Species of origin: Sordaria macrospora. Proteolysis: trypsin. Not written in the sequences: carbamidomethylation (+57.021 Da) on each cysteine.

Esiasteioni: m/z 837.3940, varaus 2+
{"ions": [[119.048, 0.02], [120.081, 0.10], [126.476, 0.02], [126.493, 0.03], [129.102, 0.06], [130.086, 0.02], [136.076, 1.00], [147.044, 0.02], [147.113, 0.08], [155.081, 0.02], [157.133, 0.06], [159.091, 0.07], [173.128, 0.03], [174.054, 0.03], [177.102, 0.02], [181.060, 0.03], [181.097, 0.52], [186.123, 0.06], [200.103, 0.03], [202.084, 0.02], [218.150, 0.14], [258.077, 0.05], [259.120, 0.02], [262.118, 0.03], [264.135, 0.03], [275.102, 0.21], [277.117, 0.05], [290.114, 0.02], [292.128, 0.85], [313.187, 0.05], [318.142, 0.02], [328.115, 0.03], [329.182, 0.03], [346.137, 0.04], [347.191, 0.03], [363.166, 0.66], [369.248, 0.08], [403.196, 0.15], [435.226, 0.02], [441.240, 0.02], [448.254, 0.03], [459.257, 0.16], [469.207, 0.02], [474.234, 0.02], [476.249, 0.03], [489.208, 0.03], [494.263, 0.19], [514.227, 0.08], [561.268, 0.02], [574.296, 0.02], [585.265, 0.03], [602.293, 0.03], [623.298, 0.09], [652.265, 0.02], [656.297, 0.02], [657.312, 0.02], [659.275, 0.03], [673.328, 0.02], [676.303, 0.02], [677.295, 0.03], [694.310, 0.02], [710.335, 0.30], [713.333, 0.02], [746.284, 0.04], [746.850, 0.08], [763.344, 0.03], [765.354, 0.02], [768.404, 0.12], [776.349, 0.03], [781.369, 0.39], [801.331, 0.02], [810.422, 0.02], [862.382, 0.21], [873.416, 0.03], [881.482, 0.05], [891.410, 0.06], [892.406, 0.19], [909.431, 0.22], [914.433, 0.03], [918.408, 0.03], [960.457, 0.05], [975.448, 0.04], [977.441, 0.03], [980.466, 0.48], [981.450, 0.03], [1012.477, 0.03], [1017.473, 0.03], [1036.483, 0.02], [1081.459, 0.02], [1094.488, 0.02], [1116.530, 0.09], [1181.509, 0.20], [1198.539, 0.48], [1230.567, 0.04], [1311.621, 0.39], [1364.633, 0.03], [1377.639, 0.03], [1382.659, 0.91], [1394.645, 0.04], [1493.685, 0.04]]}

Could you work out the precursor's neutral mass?
Result 1672.773 Da; calc: (m/z − 1.00728) × 2.

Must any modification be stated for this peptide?
Yes, it has dioxidation on W5.

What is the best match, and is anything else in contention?
- YQALW[Dioxidation]AQASEFEAK: 90%

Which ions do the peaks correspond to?
F immonium (120.081), y(1)-H2O (129.102), y(1)-NH3 (130.086), Y immonium (136.076), y(1) (147.113), W immonium (159.091), int(QA) (200.103), y(2) (218.150), int(W[Dioxidation]A-CO) (262.118), a(2) (264.135), b(2)-NH3 (275.102), int(EF) (277.117), int(W[Dioxidation]A) (290.114), b(2) (292.128), int(QAL) (313.187), y(3)-H2O (329.182), b(3)-NH3 (346.137), y(3) (347.191), b(3) (363.166), int(ALW[Dioxidation]) (403.196), a(4) (448.254), int(ALW[Dioxidation]A) (474.234), b(4) (476.249), int(W[Dioxidation]AQA) (489.208), y(4) (494.263), y(5) (623.298), b(5)-H2O (676.303), b(5)-NH3 (677.295), b(5) (694.310), y(6) (710.335), y(13)-H2O^2 (746.850), b(6) (765.354), y(7) (781.369), y(8)-H2O (891.410), y(8)-NH3 (892.406), y(8) (909.431), y(9) (980.466), y(10)-NH3 (1181.509), y(10) (1198.539), y(11) (1311.621), y(12)-H2O (1364.633), y(12) (1382.659), y(13)-NH3 (1493.685)

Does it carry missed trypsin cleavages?
Missed cleavages: none.

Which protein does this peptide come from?
Fruit body lectin homologue (tap1, Q50IV4), residues 104 to 117.